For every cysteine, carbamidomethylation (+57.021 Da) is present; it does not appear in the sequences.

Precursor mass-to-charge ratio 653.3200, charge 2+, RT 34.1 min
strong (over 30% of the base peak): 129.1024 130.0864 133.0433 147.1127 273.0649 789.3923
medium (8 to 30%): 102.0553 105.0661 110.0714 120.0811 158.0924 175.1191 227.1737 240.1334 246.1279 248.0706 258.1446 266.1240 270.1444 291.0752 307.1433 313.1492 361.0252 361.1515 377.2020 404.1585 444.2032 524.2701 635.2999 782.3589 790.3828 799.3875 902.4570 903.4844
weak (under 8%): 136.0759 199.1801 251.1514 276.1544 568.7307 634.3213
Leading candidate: (+43.01)-SCLLHQFTEK [0.90]
Elemental formula: C56H88N16O18S | Monoisotopic mass: 1304.6183 Da | Mass error: +5.5 ppm | Cleavages seen: 7 of 9 | Protein match: Ras-related protein Rab-14 (RAB14, P61106) | Location: 25-34 | Taxon: Homo sapiens | Residues whose order the peaks leave open: S1-C2, H5-Q6
Annotation:
m/z 129.1024: y(1)-H2O
m/z 147.1127: y(1)
m/z 273.0649: b(2)-H2O
m/z 130.0864: y(1)-NH3
m/z 789.3923: y(6)
m/z 133.0433: C(cam) immonium
m/z 120.0811: F immonium
m/z 291.0752: b(2)
m/z 110.0714: H immonium
m/z 404.1585: b(3)
m/z 266.1240: int. HQ
m/z 102.0553: E immonium
m/z 258.1446: y(2)-H2O
m/z 524.2701: y(4)
m/z 635.2999: y(5)-NH3
m/z 377.2020: y(3)
m/z 782.3589: b(6)
m/z 227.1737: int. LL
m/z 251.1514: int. LH
m/z 634.3213: y(5)-H2O
m/z 276.1544: y(2)
m/z 199.1801: int. LL-CO

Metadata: Derived from Homo sapiens. Experimental condition: material: lung tissue; clinical group: lung squamous cell carcinoma tumor; method: label-free LC-MS/MS, Q Exactive, basic reversed-phase fractionation; fraction: bRPLC fraction 07. The digestion used trypsin. Dissociation method: HCD.